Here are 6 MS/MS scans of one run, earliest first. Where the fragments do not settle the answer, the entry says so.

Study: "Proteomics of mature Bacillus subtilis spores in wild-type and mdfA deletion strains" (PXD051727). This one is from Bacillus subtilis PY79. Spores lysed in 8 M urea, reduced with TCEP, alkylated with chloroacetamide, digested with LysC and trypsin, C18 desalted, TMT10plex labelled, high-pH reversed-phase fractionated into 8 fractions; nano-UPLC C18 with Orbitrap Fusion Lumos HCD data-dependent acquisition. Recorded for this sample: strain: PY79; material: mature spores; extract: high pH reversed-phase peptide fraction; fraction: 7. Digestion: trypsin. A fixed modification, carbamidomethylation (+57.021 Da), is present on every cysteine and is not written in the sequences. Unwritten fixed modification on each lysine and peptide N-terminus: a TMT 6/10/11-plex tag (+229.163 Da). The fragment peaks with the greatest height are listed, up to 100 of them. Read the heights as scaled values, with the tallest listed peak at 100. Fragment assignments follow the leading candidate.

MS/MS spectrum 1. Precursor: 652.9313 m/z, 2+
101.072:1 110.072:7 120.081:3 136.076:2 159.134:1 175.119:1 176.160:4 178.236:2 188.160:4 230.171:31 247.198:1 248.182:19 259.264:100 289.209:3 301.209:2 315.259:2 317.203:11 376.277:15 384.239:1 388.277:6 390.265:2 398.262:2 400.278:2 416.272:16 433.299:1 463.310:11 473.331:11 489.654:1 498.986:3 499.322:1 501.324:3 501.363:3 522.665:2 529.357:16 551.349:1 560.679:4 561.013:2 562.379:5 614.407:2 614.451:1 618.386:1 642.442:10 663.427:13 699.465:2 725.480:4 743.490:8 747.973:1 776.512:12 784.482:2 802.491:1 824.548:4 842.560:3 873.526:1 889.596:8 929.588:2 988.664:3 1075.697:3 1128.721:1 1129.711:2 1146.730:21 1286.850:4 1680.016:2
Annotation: 230.171 [whole tag]; 289.209 [a1]; 317.203 [b1]; 376.277 [y1]; 388.277 [a2]; 398.262 [b2-H2O]; 416.272 [b2]; 463.310 [y2]; 501.363 [a3]; 529.357 [b3]; 562.379 [y3]; 614.451 [a4]; 642.442 [b4]; 663.427 [y4]; 725.480 [b5-H2O]; 743.490 [b5]; 776.512 [y5]; 824.548 [b6-H2O]; 842.560 [b6]; 889.596 [y6]; 929.588 [b7]; 988.664 [y7]
Interpretation: SVILTVSK
P(correct): 99%
Precursor error: -0.0 ppm; Intensity explained: 45%; Source protein: Uncharacterized spore protein YtfJ (ytfJ, O34806); Protein positions: 37-44; Taxon: Bacillus subtilis; Neutral mass: 1303.848 Da

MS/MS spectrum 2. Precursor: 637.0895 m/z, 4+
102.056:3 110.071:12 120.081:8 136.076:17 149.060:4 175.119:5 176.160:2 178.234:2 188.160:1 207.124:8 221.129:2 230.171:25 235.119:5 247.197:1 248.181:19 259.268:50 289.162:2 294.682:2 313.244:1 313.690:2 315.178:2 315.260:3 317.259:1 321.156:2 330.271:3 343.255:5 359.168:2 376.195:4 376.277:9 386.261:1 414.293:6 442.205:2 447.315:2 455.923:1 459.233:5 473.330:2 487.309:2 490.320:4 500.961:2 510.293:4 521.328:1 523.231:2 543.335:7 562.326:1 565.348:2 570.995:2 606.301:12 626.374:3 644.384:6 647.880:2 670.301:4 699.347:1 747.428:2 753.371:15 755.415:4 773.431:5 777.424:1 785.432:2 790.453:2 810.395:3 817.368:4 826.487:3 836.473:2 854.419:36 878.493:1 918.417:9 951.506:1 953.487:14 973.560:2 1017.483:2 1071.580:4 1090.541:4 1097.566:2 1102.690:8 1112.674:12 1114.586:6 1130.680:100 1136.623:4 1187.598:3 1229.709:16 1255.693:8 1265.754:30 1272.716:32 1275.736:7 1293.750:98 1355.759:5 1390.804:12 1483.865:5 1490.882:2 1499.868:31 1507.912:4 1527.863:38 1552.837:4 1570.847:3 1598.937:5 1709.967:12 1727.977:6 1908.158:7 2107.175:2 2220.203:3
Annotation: 102.056 [Imm-E]; 110.071 [Imm-H]; 120.081 [Imm-F]; 136.076 [Imm-Y]; 175.119 [y1]; 207.124 [PH-CO internal]; 230.171 [whole tag]; 235.119 [PH internal]; 289.162 [y3]; 315.260 [a1]; 343.255 [b1]; 359.168 [y4-NH3]; 376.195 [y4]; 414.293 [b2]; 459.233 [y5-CH4SO]; 487.309 [EK internal]; 521.328 [KY internal]; 523.231 [y5]; 543.335 [b3]; 606.301 [y6-CH4SO]; 626.374 [b4-H2O]; 644.384 [b4]; 670.301 [y6]; 747.428 [EKYP internal]; 753.371 [y7-CH4SO]; 755.415 [b5-H2O]; 773.431 [b5]; 817.368 [y7]; 854.419 [y8-CH4SO]; 918.417 [y8]; 953.487 [y9-CH4SO]; 1017.483 [y9]; 1090.541 [y10-CH4SO]; 1102.690 [a6]; 1112.674 [b6-H2O]; 1130.680 [b6]; 1187.598 [y11-CH4SO]; 1265.754 [a7]; 1275.736 [b7-H2O]; 1293.750 [b7]; 1390.804 [b8]; 1499.868 [a9]; 1527.863 [b9]; 1709.967 [b11-H2O]; 1727.977 [b11]
Interpretation: IAETEKYPHVTFFM(ox)SGGR isolated at M+1
P(correct): 99%
Intensity explained: 70%; Source protein: 2,3-bisphosphoglycerate-independent phosphoglycerate mutase (gpmI, P39773); Protein positions: 331-348; Taxon: Bacillus subtilis; Neutral mass: 2544.329 Da (M+1 peak)

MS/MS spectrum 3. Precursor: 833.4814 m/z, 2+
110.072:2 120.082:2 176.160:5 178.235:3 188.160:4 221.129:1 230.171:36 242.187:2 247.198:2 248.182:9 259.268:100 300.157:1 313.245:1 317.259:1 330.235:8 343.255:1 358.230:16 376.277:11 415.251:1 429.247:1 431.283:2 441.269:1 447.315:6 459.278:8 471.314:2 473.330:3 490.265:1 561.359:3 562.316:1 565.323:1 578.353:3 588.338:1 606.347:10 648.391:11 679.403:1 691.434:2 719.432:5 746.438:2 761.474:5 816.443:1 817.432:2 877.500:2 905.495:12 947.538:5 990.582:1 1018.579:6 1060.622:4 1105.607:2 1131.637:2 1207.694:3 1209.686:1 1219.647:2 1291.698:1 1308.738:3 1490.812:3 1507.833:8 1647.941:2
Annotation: 120.082 [Imm-F]; 230.171 [whole tag]; 300.157 [LDA internal]; 330.235 [a1]; 358.230 [b1]; 376.277 [y1]; 431.283 [a2]; 441.269 [b2-H2O]; 447.315 [y2]; 459.278 [b2]; 561.359 [y3]; 578.353 [a3]; 588.338 [b3-H2O]; 606.347 [b3]; 648.391 [y4]; 691.434 [a4]; 719.432 [b4]; 761.474 [y5]; 816.443 [b5-H2O]; 817.432 [b5-NH3]; 877.500 [a6]; 905.495 [b6]; 947.538 [y7]; 990.582 [a7]; 1018.579 [b7]; 1060.622 [y8]; 1105.607 [b8]; 1207.694 [y9]; 1219.647 [b9]; 1308.738 [y10]
Interpretation: QTFLDAISNAK
P(correct): 99%
Precursor error: -1.2 ppm; Intensity explained: 52%; Source protein: 2,3-bisphosphoglycerate-independent phosphoglycerate mutase (gpmI, P39773); Protein positions: 95-105; Taxon: Bacillus subtilis; Neutral mass: 1664.948 Da

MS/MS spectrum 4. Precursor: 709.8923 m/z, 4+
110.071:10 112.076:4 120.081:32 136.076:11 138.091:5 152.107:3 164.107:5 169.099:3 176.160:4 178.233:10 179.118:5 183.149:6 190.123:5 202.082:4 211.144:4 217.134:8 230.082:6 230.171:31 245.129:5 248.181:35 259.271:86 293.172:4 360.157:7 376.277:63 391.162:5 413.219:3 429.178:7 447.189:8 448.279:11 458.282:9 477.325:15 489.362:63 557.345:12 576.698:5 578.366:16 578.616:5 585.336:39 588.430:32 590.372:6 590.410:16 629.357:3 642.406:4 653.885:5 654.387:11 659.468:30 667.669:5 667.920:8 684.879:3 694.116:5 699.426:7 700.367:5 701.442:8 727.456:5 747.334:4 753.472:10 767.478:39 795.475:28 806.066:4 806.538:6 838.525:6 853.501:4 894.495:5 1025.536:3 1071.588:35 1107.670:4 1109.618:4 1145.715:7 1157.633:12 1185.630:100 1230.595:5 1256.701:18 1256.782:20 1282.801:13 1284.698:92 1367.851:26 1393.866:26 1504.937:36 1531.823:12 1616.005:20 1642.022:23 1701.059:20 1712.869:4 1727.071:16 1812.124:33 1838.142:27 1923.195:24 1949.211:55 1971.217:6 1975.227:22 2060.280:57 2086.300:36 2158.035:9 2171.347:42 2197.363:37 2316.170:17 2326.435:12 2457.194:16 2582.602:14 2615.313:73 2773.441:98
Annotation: 110.071 [Imm-H]; 120.081 [Imm-F]; 230.171 [whole tag]; 293.172 [b3^2]; 376.277 [y1]; 391.162 [FEN internal]; 448.279 [b2]; 489.362 [y2]; 557.345 [a3]; 585.336 [b3]; 588.430 [y3]; 659.468 [y4]; 700.367 [PIFENV internal]; 767.478 [a5]; 795.475 [b5]; 806.538 [y5]; 1071.588 [b7]; 1107.670 [y8]; 1157.633 [a8]; 1185.630 [b8]; 1256.701 [a9]; 1284.698 [b9]; 1712.869 [b13-NH3]
Interpretation: AFHPIFENVPFNSVN(deam)SFAVLK
P(correct): 60%
Could also be: AFHPIFENVPFN(deam)SVNSFAVLK (prob. 20%); AFHPIFENVPFNSVNSFAVLK isolated at M+1 (prob. 10%)
Deamidation and a 13C precursor both add about 1 Da.
Source protein: Uncharacterized protein YfmG (yfmG, O34722); Protein positions: 412-432; Taxon: Bacillus subtilis; Neutral mass: 2835.540 Da

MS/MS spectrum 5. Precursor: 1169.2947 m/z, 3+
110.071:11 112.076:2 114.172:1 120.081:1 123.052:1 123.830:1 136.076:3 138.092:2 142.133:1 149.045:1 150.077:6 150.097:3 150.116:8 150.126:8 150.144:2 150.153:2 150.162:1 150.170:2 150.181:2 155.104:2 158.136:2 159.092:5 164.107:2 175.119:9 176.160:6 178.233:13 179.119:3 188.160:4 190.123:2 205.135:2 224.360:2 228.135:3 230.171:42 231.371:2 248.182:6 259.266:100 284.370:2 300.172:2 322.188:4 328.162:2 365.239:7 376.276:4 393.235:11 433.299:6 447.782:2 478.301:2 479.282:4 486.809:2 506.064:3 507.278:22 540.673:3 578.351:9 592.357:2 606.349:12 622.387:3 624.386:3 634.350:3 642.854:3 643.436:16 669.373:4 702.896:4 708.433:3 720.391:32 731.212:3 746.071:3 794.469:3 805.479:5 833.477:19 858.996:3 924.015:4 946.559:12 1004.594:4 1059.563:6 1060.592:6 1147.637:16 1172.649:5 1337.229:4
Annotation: 110.071 [Imm-H]; 120.081 [Imm-F]; 136.076 [Imm-Y]; 175.119 [y1]; 228.135 [IGG internal]; 230.171 [whole tag]; 322.188 [y2]; 328.162 [NVN internal]; 365.239 [a1]; 393.235 [b1]; 479.282 [a2]; 507.278 [b2]; 578.351 [a3]; 606.349 [b3]; 642.854 [b10^2]; 669.373 [y5]; 720.391 [b4]; 805.479 [a5]; 833.477 [b5]; 946.559 [b6]; 1059.563 [y8]; 1060.592 [b8]; 1147.637 [b9]; 1172.649 [y9]
Interpretation: YNVNIIGGSHFVEEEGKIYNIAYLFR isolated at M+2
P(correct): 99%
Intensity explained: 47%; Source protein: Probable hydrolase YhcX (yhcX, P54608); Protein positions: 310-335; Taxon: Bacillus subtilis; Neutral mass: 3504.862 Da (M+2 peak)

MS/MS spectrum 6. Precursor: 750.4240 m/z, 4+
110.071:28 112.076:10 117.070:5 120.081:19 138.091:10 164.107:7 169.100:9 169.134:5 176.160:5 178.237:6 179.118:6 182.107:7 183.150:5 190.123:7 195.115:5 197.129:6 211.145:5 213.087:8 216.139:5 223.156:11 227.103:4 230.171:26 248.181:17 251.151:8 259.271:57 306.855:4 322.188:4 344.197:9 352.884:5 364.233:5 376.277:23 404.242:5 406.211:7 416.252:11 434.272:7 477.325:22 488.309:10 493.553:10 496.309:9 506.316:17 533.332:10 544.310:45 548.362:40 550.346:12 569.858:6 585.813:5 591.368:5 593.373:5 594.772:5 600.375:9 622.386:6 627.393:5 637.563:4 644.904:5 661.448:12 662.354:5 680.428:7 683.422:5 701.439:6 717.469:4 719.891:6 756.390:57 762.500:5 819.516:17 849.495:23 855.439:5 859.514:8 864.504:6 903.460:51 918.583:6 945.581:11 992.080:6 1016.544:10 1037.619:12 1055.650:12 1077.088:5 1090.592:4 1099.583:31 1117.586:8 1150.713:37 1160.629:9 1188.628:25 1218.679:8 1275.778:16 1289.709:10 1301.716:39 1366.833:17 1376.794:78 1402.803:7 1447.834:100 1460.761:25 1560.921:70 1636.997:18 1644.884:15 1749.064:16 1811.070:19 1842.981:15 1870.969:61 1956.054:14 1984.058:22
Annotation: 110.071 [Imm-H]; 120.081 [Imm-F]; 169.100 [AP internal]; 169.134 [PV-CO internal]; 183.150 [LP-CO internal]; 197.129 [PV internal]; 211.145 [LP internal]; 213.087 [PD internal]; 223.156 [LH-CO internal]; 230.171 [whole tag]; 251.151 [LH internal]; 322.188 [ALH internal]; 364.233 [LHI internal]; 376.277 [y1]; 416.252 [b1]; 477.325 [y2]; 544.310 [b2]; 548.362 [y3]; 661.448 [y4]; 719.891 [b10^2]; 756.390 [b4]; 762.500 [y5]; 819.516 [y6]; 849.495 [y14^2]; 903.460 [b5]; 918.583 [y7]; 992.080 [y17^2]; 1016.544 [b6]; 1090.592 [b17^2]; 1099.583 [b7-H2O]; 1117.586 [b7]; 1160.629 [b19-H2O^2]; 1188.628 [b8]; 1301.716 [b9]; 1376.794 [y11]; 1447.834 [y12]; 1560.921 [y13]; 1811.070 [y15]; 1842.981 [a14]; 1870.969 [b14]; 1956.054 [a15]; 1984.058 [b15]
Interpretation: WQPDFITALHIAPELPVGTIATK plus a sodium ion in place of a proton (+21.982 Da), site not determined
P(correct): 90%
Source protein: N-acetyldiaminopimelate deacetylase (ykuR, O34916); Protein positions: 145-167; Taxon: Bacillus subtilis; Neutral mass: 2997.667 Da